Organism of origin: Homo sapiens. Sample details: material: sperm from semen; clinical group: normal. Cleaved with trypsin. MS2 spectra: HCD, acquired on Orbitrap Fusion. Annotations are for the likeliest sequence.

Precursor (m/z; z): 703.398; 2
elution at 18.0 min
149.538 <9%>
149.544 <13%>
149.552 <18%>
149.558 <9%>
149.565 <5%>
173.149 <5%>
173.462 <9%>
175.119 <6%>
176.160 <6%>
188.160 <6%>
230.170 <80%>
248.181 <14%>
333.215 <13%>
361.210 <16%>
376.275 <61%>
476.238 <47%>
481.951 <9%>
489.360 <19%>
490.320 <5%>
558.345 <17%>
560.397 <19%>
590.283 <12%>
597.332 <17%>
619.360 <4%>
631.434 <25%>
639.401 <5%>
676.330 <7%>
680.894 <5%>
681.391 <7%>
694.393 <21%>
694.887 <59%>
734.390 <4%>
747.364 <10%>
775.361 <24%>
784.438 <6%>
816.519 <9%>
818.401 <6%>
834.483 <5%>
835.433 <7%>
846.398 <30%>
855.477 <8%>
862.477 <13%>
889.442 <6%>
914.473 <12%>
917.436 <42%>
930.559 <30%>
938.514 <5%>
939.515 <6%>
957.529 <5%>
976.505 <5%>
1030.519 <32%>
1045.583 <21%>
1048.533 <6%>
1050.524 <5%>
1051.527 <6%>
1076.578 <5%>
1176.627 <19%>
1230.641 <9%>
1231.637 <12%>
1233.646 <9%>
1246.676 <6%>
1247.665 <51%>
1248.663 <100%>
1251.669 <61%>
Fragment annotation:
376.28: y1
489.36: y2
560.40: y3
631.43: y4
816.52: y6
930.56: y7
1045.58: y8
361.21: b1
476.24: b2
590.28: b3
775.36: b5
846.40: b6
917.44: b7
1030.52: b8
333.22: a1
747.36: a5
818.40: a6
889.44: a7
694.39: precursor-H2O 2+
694.89: precursor-NH3 2+
230.17: cleaved tag
Call: (tmt)-MDNNAAAIK(tmt), probability 0.99
Modified residues: a TMT 6/10/11-plex tag on the N-terminus and a TMT 6/10/11-plex tag on K9 | Molecular formula: C54[13C]8H106N14[15N]2O18S | Matched intensity: 52% | Cleavages seen: 7 of 8 | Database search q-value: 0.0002 | Protein match: Ubiquitin-protein ligase E3A (UBE3A, Q05086) | Residues: 63-71 | Taxon: Homo sapiens | Measured neutral mass: 1404.781 Da | Residues the ladder does not order: N4-A5